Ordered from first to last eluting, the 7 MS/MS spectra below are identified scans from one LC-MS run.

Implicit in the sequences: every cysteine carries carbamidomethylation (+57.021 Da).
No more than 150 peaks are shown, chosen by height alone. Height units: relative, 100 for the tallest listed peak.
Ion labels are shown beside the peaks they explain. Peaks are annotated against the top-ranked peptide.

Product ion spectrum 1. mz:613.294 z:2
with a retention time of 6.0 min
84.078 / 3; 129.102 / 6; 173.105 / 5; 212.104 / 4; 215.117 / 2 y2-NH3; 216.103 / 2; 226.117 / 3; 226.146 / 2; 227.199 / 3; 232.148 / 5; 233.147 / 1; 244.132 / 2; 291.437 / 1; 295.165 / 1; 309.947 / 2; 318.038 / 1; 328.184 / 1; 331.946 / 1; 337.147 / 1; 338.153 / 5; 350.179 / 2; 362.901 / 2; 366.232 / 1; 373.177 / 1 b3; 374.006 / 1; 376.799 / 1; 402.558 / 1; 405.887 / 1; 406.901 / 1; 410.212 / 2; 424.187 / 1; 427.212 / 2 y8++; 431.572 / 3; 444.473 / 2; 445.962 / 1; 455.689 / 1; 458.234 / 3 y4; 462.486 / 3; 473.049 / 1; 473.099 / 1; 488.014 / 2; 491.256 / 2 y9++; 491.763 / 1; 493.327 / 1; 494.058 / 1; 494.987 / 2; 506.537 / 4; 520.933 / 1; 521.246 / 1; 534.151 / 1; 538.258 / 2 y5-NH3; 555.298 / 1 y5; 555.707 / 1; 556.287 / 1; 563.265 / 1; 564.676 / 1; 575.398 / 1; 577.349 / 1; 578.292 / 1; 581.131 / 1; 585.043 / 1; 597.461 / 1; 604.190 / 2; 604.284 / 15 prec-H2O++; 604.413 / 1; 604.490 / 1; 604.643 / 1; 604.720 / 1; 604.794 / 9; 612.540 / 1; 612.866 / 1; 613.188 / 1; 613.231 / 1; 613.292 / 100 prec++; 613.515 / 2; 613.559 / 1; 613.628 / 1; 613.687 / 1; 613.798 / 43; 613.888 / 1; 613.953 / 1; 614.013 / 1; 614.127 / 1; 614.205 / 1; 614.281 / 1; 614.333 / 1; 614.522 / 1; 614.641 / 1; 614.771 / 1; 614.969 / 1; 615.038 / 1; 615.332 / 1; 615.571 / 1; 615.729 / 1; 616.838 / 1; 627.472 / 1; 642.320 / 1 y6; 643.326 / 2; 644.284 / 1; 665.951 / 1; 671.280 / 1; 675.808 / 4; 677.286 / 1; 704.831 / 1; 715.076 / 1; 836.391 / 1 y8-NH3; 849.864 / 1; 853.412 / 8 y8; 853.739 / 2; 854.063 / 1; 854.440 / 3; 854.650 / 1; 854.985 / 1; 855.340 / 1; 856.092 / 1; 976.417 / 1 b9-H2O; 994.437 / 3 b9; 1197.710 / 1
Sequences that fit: {"EDKPNSPPEGR": 0.98}
Calculated monoisotopic mass: 1224.5735 Da

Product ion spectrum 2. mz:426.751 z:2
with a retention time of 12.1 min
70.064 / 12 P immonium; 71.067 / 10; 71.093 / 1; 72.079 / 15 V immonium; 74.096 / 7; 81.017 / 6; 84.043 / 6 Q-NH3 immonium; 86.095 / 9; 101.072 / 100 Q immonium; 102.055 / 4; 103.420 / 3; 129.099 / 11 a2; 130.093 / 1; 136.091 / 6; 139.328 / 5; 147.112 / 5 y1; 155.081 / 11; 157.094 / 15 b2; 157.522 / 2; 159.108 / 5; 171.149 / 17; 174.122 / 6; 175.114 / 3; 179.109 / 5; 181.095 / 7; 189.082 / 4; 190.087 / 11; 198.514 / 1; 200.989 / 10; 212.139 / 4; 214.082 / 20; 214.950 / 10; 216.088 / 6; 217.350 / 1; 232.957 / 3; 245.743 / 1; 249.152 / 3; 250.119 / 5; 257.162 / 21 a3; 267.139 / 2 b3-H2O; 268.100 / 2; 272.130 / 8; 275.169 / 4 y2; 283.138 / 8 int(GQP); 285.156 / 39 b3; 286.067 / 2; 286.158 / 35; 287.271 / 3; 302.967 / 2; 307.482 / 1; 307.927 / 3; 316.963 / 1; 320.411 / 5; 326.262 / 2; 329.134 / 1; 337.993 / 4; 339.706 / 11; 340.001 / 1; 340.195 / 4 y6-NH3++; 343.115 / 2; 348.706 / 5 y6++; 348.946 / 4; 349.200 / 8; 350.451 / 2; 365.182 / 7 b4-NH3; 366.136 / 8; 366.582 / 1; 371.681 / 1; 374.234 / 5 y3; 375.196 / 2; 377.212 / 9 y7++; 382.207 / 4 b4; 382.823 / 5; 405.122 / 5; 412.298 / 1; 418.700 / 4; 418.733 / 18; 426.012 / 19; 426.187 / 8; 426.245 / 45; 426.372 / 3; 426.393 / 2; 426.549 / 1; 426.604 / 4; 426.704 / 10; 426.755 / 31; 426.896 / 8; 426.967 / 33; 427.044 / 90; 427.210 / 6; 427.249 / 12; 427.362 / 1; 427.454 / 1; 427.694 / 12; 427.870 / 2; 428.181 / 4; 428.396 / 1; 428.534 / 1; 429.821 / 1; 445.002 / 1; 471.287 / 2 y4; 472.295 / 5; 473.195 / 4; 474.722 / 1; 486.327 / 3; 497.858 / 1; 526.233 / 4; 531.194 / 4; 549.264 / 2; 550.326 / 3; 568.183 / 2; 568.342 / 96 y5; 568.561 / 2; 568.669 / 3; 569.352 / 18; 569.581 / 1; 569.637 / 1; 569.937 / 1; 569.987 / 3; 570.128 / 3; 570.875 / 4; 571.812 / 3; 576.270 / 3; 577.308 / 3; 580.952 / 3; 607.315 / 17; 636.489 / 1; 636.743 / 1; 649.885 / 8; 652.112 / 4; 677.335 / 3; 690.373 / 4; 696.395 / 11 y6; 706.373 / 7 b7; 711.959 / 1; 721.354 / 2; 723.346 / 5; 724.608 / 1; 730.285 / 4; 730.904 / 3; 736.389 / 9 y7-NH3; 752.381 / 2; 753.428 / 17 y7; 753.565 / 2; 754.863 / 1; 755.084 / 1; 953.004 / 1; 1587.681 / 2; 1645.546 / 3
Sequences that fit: {"VGQPPVQK": 0.99}
Calculated monoisotopic mass: 851.4865 Da

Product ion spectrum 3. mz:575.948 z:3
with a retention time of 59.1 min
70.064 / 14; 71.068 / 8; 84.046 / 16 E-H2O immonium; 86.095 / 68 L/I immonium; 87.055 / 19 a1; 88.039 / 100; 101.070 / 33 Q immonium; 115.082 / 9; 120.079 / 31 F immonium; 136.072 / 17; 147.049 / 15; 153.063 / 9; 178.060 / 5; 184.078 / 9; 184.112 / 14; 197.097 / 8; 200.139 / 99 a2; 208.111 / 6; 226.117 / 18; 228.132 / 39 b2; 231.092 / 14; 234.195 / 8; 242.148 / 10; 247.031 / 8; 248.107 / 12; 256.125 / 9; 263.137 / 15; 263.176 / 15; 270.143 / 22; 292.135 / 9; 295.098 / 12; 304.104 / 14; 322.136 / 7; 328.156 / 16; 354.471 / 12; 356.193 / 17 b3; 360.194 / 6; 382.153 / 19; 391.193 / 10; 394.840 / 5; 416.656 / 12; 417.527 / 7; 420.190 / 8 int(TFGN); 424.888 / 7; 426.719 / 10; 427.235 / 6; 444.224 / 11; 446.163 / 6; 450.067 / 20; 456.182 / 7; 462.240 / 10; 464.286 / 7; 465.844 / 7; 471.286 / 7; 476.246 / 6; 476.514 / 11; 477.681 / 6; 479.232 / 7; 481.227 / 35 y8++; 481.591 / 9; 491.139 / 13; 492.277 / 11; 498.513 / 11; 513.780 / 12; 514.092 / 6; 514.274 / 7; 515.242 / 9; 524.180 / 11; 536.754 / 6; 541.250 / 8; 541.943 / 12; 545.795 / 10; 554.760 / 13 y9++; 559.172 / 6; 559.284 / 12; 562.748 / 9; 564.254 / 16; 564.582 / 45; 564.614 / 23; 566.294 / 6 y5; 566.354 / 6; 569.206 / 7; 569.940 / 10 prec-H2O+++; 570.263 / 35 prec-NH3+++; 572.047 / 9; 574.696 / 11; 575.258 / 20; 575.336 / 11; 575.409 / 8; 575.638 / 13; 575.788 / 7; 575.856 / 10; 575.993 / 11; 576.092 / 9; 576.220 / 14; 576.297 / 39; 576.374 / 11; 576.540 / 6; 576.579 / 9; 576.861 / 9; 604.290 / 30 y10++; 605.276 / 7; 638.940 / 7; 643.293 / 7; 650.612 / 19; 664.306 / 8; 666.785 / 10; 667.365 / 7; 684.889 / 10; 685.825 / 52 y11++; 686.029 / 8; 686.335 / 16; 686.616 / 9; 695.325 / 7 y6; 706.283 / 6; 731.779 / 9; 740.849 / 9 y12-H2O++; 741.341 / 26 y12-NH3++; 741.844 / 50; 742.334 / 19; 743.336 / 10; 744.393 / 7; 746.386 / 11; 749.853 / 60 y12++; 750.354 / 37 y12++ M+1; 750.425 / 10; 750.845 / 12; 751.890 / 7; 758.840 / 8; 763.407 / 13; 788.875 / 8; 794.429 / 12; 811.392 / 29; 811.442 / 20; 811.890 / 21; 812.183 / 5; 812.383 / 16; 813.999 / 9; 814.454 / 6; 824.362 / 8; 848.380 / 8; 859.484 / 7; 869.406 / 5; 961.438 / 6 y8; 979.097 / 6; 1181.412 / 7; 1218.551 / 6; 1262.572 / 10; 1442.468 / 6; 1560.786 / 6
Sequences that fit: {"NLQYVFHEETFGNK": 0.90}
Calculated monoisotopic mass: 1724.8158 Da

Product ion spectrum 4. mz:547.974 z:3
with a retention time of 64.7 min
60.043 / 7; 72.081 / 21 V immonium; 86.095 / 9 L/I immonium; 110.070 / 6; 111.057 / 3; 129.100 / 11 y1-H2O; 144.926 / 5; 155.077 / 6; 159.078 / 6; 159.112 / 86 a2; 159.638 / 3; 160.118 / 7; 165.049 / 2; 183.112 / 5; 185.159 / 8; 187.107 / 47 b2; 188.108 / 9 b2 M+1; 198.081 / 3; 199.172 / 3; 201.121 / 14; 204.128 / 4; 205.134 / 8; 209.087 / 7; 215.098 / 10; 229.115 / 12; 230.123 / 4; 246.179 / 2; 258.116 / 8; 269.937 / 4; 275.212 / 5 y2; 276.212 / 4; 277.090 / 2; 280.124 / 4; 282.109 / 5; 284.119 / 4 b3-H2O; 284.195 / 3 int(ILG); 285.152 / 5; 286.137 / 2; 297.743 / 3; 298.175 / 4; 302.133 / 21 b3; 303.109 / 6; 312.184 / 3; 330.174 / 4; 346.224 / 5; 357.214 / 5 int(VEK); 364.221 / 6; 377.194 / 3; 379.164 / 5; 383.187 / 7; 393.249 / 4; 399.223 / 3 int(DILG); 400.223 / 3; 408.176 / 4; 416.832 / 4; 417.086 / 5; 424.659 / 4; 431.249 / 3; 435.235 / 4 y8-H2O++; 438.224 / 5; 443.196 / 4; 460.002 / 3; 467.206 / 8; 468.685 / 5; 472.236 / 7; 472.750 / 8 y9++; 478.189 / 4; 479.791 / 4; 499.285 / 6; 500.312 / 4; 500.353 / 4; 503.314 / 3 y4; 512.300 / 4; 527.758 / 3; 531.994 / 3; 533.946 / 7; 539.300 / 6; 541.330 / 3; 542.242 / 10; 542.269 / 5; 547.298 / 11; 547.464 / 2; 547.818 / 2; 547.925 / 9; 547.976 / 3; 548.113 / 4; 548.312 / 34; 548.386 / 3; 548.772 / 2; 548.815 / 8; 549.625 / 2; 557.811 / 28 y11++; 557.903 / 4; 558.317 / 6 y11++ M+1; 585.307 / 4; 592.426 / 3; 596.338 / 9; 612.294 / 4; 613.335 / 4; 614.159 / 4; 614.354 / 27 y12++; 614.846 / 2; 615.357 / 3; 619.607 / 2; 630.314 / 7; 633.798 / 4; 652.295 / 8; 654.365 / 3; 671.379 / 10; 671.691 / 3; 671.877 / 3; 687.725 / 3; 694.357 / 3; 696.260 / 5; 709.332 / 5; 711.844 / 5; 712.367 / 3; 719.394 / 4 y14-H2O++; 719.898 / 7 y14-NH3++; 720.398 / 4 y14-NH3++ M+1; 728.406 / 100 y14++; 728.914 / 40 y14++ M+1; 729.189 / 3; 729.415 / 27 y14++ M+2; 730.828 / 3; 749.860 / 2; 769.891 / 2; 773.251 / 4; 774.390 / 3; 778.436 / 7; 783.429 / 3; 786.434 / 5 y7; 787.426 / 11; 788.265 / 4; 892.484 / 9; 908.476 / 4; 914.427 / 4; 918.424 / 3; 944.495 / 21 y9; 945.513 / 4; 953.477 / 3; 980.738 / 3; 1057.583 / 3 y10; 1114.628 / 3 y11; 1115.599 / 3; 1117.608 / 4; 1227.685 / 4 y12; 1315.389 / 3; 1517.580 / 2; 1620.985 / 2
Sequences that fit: {"SVDILGLGTGPEVEKK": 0.90}
Calculated monoisotopic mass: 1640.8985 Da

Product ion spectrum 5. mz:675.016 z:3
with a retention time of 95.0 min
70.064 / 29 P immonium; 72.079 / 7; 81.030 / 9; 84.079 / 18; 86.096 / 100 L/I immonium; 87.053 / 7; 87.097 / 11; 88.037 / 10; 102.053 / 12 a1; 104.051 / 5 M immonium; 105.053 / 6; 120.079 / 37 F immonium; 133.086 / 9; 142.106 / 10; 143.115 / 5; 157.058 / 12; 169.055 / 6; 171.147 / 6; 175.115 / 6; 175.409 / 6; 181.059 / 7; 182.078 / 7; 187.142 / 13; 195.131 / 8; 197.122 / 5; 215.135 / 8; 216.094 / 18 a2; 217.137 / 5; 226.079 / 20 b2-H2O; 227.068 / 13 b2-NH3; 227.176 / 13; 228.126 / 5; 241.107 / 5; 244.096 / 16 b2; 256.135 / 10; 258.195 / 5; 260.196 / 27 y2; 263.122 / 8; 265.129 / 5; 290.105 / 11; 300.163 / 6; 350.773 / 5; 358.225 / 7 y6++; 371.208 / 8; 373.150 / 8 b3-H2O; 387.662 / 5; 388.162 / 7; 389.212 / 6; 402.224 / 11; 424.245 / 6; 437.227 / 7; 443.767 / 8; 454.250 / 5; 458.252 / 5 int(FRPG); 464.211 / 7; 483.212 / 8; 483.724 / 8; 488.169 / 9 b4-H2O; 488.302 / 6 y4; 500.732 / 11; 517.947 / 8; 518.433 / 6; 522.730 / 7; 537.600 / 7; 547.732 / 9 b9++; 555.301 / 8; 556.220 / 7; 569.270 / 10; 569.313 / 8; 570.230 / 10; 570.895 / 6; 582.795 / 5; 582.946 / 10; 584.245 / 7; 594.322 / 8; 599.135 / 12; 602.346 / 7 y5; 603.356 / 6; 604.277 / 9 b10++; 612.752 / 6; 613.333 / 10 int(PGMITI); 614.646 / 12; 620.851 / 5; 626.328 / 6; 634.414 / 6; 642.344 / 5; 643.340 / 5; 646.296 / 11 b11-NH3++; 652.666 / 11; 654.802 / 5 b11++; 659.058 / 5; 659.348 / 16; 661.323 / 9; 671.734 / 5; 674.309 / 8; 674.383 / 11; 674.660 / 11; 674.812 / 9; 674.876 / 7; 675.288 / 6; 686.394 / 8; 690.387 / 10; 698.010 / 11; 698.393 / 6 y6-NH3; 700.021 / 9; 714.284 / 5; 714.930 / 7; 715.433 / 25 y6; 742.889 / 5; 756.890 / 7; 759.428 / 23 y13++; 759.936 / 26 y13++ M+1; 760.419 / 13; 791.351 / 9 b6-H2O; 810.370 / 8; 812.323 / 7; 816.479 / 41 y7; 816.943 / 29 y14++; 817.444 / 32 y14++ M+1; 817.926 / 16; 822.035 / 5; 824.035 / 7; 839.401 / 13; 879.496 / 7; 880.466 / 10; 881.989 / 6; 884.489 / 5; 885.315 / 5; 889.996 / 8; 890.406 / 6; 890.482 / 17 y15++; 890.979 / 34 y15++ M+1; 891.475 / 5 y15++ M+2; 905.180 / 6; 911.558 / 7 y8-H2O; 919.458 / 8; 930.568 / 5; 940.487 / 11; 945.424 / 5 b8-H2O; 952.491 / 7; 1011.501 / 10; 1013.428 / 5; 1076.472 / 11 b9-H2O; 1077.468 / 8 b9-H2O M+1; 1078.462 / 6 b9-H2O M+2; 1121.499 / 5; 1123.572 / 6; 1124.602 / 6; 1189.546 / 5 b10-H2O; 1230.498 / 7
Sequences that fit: {"ENFDFRPGMITINLDLK": 0.99}
Calculated monoisotopic mass: 2022.0244 Da

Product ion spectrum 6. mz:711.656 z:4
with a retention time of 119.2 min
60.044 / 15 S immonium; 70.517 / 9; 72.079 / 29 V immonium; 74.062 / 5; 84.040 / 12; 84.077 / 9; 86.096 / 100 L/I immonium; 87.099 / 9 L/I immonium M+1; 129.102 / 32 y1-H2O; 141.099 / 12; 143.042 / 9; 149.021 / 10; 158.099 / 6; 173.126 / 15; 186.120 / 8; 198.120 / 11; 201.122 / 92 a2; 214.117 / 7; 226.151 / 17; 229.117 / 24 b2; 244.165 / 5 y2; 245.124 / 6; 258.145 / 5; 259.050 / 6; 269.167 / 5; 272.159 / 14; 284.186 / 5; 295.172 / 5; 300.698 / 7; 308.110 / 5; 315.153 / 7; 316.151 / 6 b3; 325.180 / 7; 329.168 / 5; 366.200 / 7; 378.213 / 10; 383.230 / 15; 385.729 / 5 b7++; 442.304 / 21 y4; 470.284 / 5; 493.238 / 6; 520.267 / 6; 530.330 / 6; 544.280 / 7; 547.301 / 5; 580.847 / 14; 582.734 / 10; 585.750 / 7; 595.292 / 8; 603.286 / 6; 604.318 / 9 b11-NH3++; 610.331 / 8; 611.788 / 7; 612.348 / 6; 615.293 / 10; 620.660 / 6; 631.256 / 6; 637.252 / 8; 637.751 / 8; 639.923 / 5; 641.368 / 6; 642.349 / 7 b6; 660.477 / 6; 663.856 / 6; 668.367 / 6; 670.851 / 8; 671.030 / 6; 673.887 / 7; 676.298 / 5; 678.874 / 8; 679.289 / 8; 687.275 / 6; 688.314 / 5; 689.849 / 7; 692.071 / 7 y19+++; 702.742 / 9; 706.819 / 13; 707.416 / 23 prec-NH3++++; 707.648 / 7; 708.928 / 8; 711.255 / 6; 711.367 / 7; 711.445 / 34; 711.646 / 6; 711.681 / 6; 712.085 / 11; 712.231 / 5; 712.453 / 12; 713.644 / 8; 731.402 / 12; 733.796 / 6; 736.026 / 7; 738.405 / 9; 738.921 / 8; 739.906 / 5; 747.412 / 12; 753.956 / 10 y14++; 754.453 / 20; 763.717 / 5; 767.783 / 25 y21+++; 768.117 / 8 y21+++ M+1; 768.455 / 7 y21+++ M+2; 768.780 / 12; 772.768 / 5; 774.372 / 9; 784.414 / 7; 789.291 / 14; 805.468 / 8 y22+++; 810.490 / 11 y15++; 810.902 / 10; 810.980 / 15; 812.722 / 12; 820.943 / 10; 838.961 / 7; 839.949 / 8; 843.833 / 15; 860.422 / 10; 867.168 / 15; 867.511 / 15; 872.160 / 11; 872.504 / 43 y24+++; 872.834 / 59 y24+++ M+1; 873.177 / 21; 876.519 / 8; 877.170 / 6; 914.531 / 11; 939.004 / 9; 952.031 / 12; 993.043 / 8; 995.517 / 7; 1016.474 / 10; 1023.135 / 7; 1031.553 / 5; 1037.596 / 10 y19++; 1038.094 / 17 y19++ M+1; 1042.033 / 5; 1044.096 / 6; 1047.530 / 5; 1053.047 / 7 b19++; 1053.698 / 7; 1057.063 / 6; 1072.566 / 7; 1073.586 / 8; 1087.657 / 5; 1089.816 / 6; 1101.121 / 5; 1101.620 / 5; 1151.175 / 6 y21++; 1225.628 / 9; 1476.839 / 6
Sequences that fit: {"DLSNLVKPEDIITSEHLVTLLAVVPK": 0.90}
Calculated monoisotopic mass: 2842.6056 Da

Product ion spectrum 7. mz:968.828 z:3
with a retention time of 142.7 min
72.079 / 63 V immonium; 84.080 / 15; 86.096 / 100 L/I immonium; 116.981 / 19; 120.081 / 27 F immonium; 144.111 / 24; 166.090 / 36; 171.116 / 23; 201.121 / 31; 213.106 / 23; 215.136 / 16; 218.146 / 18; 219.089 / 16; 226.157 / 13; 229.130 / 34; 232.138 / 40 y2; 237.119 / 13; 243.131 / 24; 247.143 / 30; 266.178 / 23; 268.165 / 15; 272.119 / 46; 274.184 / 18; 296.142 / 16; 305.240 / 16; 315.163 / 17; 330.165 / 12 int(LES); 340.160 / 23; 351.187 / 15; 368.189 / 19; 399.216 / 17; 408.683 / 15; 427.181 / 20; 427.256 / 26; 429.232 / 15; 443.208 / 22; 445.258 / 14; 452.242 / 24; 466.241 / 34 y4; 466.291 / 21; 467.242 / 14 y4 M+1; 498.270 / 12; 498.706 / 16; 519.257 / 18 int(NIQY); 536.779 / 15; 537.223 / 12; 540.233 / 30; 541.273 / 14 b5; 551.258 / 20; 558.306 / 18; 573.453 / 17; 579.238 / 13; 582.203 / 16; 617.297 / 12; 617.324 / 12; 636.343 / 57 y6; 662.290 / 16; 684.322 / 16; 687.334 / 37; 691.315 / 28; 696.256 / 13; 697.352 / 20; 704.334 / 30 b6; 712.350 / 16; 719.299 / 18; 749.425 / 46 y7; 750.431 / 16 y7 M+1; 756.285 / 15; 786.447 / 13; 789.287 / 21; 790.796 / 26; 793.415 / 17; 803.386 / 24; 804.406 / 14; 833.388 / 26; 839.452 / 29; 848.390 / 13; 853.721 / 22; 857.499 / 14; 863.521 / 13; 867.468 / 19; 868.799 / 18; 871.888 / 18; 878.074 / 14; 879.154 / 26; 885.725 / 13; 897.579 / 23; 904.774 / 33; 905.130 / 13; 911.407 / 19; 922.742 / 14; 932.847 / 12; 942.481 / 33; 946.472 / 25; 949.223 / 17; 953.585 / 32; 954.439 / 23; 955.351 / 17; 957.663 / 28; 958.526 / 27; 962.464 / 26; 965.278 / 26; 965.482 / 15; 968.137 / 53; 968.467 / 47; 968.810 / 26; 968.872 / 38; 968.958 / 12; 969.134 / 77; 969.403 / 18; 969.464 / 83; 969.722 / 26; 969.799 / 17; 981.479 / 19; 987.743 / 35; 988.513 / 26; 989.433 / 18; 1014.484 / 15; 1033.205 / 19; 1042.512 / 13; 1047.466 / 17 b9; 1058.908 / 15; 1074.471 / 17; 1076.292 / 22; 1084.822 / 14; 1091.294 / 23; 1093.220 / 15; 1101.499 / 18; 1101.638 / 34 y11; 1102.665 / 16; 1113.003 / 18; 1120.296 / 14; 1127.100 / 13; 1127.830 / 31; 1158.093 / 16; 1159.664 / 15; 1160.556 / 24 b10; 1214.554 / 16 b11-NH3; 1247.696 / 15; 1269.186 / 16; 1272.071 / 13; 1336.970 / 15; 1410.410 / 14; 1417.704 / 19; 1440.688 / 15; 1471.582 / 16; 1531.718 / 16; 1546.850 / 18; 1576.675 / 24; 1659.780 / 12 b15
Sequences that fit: {"QGNIQYVEDIAEGLESGPAALIGLFSGR": 0.90}
Calculated monoisotopic mass: 2903.4665 Da

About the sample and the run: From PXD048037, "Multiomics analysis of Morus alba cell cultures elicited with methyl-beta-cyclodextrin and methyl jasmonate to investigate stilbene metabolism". Biological source: Morus alba. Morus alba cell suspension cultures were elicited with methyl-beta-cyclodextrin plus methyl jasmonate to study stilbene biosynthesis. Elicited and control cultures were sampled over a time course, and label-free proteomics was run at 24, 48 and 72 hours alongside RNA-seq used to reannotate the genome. Lyophilized cells washed, phenol protein extraction, methanol/ammonium acetate precipitation, trypsin digestion, C18 cleanup; Agilent 1290 UHPLC with AdvanceBio Peptide mapping column, 3-40% ACN gradient, 6550 iFunnel Q-TOF, Auto MS/MS top 20, label-free. Experimental condition: material: suspension culture cells; extract: total protein, phenol extraction, tryptic digest. The peptides come from proteins digested with trypsin. Spectra from 6550 iFunnel Q-TOF LC/MS, fragmentation method CID.